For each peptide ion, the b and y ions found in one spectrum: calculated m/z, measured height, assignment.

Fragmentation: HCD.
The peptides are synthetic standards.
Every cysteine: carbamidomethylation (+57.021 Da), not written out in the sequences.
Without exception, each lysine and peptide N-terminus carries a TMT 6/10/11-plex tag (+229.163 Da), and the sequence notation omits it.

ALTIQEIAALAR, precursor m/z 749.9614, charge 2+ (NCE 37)
175.119: 71 (y1)
246.156: 11 (y2)
301.207: 100 (b1)
359.240: 7 (y3)
414.291: 51 (b2)
430.277: 9 (y4)
501.314: 10 (y5)
515.339: 45 (b3)
614.398: 24 (y6)
628.423: 25 (b4)
743.441: 10 (y7)
756.482: 20 (b5)
871.500: 18 (y8)
885.524: 38 (b6)
984.584: 15 (y9)
998.608: 10 (b7)
1069.646: 10 (b8)
1085.631: 23 (y10)
1140.683: 11 (b9)
1198.715: 18 (y11)
1253.767: 2 (b10)
1324.804: 3 (b11)

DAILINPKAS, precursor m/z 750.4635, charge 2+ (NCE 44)
345.197: 86 (b1)
416.234: 100 (b2)
529.318: 81 (b3)
534.345: 6 (y3)
631.398: 33 (y4)
642.402: 45 (b4)
662.424: 2 (b8++)
745.441: 7 (y5)
755.486: 10 (b5)
858.525: 2 (y6)
869.529: 7 (b6)
971.609: 1 (y7)

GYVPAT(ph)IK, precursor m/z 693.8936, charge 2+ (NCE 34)
287.192: 11 (b1)
376.276: 40 (y1)
450.255: 52 (b2)
489.360: 40 (y2)
549.323: 100 (b3)
646.376: 3 (b4)
717.413: 8 (b5)
838.464: 8 (y5)

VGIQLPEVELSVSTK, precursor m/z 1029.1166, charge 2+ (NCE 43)
329.239: 34 (b1)
376.276: 29 (y1)
386.260: 67 (b2)
477.323: 16 (y2)
499.344: 62 (b3)
564.355: 32 (y3)
627.403: 100 (b4)
663.424: 9 (y4)
740.487: 26 (b5)
750.456: 14 (y5)
863.540: 7 (y6)
966.582: 8 (b7)
992.583: 4 (y7)
1065.651: 2 (b8)
1091.651: 2 (y8)
1194.693: 4 (b9)
1317.746: 6 (y10)

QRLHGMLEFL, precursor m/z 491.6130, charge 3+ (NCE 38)
120.081: 84 (imm. F)
132.102: 31 (y1)
279.170: 13 (y2)
382.740: 6 (b4++)
411.251: 24 (b5++)
476.771: 67 (b6++)
514.330: 2 (b2)
533.313: 51 (b7++)
597.834: 100 (b8++)
671.369: 6 (b9++)
764.473: 1 (b4)
952.535: 4 (b6)
1194.661: 3 (b8)

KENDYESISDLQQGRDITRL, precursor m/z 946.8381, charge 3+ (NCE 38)
389.251: 25 (y3)
415.746: 6 (y7++)
473.274: 69 (b4++)
502.335: 54 (y4)
543.804: 73 (y9++)
587.428: 23 (b1)
600.346: 100 (y10++)
617.362: 15 (y5)
619.327: 38 (b6++)
657.860: 6 (y11++)
662.843: 46 (b7++)
701.376: 6 (y12++)
716.471: 13 (b2)
719.385: 15 (b8++)
762.901: 8 (b9++)
801.434: 17 (y14++)
820.414: 58 (b10++)
830.514: 12 (b3)
876.956: 12 (b11++)
940.986: 6 (b12++)
945.541: 46 (b4)
1062.022: 8 (y18++)
1126.543: 6 (y19++)
1169.090: 27 (b16++)
1199.686: 13 (y10)
1237.646: 12 (b6)
1276.156: 12 (b18++)
1324.678: 10 (b7)
1639.822: 8 (b10)

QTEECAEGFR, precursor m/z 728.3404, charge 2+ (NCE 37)
175.119: 72 (y1)
322.187: 6 (y2)
358.229: 60 (b1)
379.209: 100 (y3)
459.276: 21 (b2)
508.251: 9 (y4)
579.289: 13 (y5)
588.319: 38 (b3)
717.362: 53 (b4)
739.319: 37 (y6)
868.362: 32 (y7)
877.392: 43 (b5)
948.429: 34 (b6)
997.404: 18 (y8)
1077.472: 41 (b7)
1098.452: 54 (y9)
1134.494: 30 (b8)

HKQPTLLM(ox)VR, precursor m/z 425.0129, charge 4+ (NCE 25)
175.119: 14 (y1)
184.118: 4 (b1++)
267.657: 6 (y4++)
274.187: 7 (y2)
284.853: 33 (b3+++)
317.204: 4 (b4+++)
350.887: 19 (b5+++)
362.747: 32 (b2++)
367.229: 4 (b1)
388.582: 4 (b6+++)
421.223: 25 (y3)
423.249: 15 (y7++)
426.276: 7 (b7+++)
426.776: 100 (b3++)
508.311: 4 (b9+++)
525.827: 29 (b5++)
534.307: 37 (y4)
582.369: 25 (b6++)
638.911: 4 (b7++)
647.391: 31 (y5)
748.439: 8 (y6)
845.491: 8 (y7)

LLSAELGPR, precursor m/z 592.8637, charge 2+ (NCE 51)
175.119: 44 (y1)
272.172: 22 (y2)
329.193: 22 (y3)
343.254: 100 (b1)
442.277: 45 (y4)
456.338: 55 (b2)
543.370: 82 (b3)
571.320: 4 (y5)
614.407: 36 (b4)
642.357: 4 (y6)
729.389: 6 (y7)
743.450: 26 (b5)
842.473: 5 (y8)
856.534: 1 (b6)